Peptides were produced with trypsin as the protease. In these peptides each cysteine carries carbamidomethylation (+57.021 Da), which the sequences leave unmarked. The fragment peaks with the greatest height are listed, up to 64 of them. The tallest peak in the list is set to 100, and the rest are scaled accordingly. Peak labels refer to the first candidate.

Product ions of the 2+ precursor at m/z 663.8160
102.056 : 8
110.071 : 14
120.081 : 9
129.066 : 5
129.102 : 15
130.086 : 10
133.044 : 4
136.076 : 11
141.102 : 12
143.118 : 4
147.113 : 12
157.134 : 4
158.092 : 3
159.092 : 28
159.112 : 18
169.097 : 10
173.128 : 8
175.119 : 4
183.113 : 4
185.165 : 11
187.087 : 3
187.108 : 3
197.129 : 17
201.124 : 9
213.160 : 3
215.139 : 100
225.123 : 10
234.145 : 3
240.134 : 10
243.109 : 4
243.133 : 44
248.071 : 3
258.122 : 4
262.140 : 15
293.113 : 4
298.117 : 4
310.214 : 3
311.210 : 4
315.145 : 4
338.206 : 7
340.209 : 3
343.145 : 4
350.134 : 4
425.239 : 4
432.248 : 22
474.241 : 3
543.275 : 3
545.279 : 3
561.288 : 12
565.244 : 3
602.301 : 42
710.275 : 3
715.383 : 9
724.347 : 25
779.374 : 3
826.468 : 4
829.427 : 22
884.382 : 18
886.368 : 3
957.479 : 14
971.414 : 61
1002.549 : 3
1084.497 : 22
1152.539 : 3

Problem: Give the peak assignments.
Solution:
* 147.11 = y1
* 262.14 = y2
* 432.25 = y4
* 561.29 = y5
* 724.35 = y6
* 884.38 = y7
* 971.41 = y8
* 1084.50 = y9
* 243.13 = b2
* 129.10 = y1-H2O
* 130.09 = y1-NH3
* 543.28 = y5-H2O
* 225.12 = b2-H2O
* 338.21 = b3-H2O
* 425.24 = b4-H2O
* 102.06 = a1
* 215.14 = a2
* 173.13 = internal IS-CO
* 183.11 = internal IS-H2O
* 201.12 = internal IS
* 248.07 = internal SC
* 293.11 = internal YE
* 350.13 = internal YEG
* 474.24 = internal IISC
* 133.04 = C(cam) immonium
* 136.08 = Y immonium

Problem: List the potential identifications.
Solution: EIISCYEGLDK
Estimated probability: 99%